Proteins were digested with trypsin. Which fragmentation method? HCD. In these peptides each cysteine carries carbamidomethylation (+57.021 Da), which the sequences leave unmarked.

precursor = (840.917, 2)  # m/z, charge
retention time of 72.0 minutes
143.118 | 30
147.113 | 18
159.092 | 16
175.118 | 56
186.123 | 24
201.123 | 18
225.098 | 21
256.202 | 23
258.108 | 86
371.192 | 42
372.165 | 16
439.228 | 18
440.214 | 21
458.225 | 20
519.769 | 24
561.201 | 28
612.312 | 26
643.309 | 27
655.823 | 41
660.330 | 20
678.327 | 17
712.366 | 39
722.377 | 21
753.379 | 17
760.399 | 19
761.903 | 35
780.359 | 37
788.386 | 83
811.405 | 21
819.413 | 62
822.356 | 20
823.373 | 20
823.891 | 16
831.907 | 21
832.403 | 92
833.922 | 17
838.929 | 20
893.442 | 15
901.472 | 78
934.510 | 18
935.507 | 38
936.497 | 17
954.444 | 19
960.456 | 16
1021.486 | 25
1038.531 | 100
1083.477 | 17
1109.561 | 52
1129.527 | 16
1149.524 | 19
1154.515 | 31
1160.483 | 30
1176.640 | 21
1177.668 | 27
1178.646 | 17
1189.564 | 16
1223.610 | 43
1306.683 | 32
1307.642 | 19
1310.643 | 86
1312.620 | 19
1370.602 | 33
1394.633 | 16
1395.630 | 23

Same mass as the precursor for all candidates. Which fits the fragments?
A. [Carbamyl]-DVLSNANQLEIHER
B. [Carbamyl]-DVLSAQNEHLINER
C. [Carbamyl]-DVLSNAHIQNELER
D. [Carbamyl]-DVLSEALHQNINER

C, [Carbamyl]-DVLSNAHIQNELER.

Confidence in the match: high
Ions assigned: 175.118 (y1) | 660.330 (y5) | 788.386 (y6) | 901.472 (y7) | 1038.531 (y8) | 519.769 (y8++) | 1109.561 (y9) | 1223.610 (y10) | 612.312 (y10++) | 1310.643 (y11) | 655.823 (y11++) | 712.366 (y12++) | 761.903 (y13++) | 258.108 (b2) | 371.192 (b3) | 458.225 (b4) | 643.309 (b6) | 780.359 (b7) | 893.442 (b8) | 753.379 (y13-NH3++) | 440.214 (b4-H2O) | 831.907 (precursor-H2O++) | 832.403 (precursor-NH3++) | 201.123 (int LS)